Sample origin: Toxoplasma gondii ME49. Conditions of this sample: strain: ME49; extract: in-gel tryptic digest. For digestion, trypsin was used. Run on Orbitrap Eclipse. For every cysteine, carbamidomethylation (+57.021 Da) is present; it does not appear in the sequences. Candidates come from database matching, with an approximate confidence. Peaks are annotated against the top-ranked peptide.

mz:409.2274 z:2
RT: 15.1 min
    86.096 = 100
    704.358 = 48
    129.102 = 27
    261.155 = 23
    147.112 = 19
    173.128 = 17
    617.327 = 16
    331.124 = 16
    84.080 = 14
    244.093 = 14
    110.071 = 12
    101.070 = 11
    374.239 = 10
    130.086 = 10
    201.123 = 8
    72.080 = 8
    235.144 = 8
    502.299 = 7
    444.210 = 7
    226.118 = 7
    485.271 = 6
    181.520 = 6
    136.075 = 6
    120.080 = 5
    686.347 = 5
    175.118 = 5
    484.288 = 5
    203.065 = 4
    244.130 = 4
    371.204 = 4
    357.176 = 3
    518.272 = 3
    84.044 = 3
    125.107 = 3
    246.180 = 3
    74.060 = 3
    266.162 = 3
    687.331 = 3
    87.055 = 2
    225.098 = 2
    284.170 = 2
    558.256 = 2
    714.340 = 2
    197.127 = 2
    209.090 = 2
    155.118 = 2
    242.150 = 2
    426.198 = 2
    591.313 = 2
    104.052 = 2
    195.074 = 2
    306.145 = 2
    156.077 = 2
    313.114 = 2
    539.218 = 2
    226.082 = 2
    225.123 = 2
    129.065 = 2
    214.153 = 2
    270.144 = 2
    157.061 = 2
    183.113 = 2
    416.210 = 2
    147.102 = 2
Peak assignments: y1 +K at 147.112 | y2 +N at 261.155 | y3 +L at 374.239 | y4 +Q at 502.299 | y5 +D at 617.327 | y6 +S at 704.358 | b2 +LS at 201.123 | b4 +DQ at 444.210 | y1-H2O at 129.102 | y1-NH3 at 130.086 | y2-NH3 at 244.130 | y4-H2O at 484.288 | y4-NH3 at 485.271 | y6-H2O at 686.347 | y6-NH3 at 687.331 | b2-H2O at 183.113 | b4-H2O at 426.198 | a2 at 173.128 | a4 at 416.210 | internal SD at 203.065 | internal QL-CO at 214.153 | internal QL at 242.150 | internal DQ at 244.093 | internal SDQ-H2O at 313.114 | internal SDQ at 331.124 | internal DQL at 357.176 | immonium Q-NH3 at 84.044 | immonium K-NH3 at 84.080 | immonium L/I at 86.096 | immonium N at 87.055 | immonium Q at 101.070
Top hit: LSDQLNK
Certainty: probable, 90%
Formula: C34H60N10O13 | Intensity explained: 78% | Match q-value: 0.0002 | Taxon: Toxoplasma gondii | Order taken from the database: none